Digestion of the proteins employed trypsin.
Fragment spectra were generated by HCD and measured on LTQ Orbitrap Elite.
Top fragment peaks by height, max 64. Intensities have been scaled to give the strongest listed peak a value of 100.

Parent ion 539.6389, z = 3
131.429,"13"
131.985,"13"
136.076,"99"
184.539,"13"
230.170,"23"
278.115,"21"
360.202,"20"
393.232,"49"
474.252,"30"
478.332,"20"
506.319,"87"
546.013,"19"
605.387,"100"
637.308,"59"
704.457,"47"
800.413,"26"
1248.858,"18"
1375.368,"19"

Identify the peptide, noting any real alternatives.
1. (tmt)-YLVVLYYNANR (0.99)

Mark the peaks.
[(360.202, "y3"), (637.308, "y5"), (393.232, "b1"), (506.319, "b2"), (605.387, "b3"), (704.457, "b4"), (278.115, "int. YN"), (136.076, "imm(Y)"), (230.170, "tag ion")]